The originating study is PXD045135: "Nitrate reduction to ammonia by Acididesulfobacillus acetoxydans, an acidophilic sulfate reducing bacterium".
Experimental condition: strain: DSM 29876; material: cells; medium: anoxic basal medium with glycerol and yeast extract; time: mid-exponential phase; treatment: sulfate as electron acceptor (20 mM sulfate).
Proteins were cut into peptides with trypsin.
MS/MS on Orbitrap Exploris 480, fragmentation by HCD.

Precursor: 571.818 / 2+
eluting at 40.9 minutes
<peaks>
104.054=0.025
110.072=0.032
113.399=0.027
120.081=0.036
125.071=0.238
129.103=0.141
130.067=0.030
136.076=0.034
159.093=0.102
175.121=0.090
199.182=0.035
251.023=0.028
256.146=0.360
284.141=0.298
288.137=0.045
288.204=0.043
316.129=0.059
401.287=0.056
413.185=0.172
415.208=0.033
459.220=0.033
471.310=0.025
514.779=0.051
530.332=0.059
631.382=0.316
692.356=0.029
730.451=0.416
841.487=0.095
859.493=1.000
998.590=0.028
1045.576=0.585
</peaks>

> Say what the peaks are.
y1 (175.121), y2 (288.204), y3 (401.287), y4 (530.332), y5 (631.382), y6 (730.451), y7 (859.493), y8 (1045.576), b2 (284.141), b3 (413.185), y7-18 (841.487), y8-17(2+) (514.779), a2 (256.146), int. WE-28 (288.137), int. WE (316.129), immonium W (159.093)

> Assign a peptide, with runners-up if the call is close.
PWEVTELLR (prob. 99%)

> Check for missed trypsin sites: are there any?
No site was missed.